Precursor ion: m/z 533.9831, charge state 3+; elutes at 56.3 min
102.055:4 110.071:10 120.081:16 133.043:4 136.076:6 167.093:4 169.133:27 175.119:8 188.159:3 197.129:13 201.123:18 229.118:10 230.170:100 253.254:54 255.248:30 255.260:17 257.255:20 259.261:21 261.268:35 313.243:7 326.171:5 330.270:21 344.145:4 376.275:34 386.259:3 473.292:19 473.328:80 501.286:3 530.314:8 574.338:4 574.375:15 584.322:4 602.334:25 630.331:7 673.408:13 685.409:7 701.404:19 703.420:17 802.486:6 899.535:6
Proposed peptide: VEDK[TMT6plex]PVETPK[TMT6plex]
How sure: 0.99
PTMs: a TMT 6/10/11-plex tag on K4 and a TMT 6/10/11-plex tag on K10; Chemical formula: C66[13C]8H124N14[15N]2O22; Calculated monoisotopic mass: 1598.9285 Da; Backbone bonds with an ion: 8 of 9; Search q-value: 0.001; Protein: 5'-AMP-activated protein kinase subunit beta-1 (MGAL_10B085667, A0A8B6BQ82); Position in protein: 143-152; Organism: Mytilus galloprovincialis; Measured neutral mass: 1598.927 Da; Order taken from the database: V1-E2
Matched peaks:
| m/z | ion |
|---|---|
| 102.055 | Imm-E |
| 201.123 | a2 |
| 229.118 | b2 |
| 230.170 | whole tag |
| 326.171 | internal-PVE |
| 344.145 | b3 |
| 376.275 | y1 |
| 473.328 | y2 |
| 574.375 | y3 |
| 584.322 | internal-EDK[TMT6plex]-H2O |
| 602.334 | internal-EDK[TMT6plex] |
| 673.408 | a4 |
| 685.409 | y4-H2O |
| 701.404 | b4 |
| 703.420 | y4 |
| 802.486 | y5 |
| 899.535 | y6 |

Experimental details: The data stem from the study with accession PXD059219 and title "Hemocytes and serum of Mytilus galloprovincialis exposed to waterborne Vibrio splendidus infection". The biological material was derived from Mytilus galloprovincialis. Sample conditions: run type: fraction series; material: hemocytes; tmt mix: 5 control and 5 Vibrio splendidus infected pools; fraction: high pH fraction 3. Protease: trypsin. The spectra were recorded on LTQ Orbitrap Elite.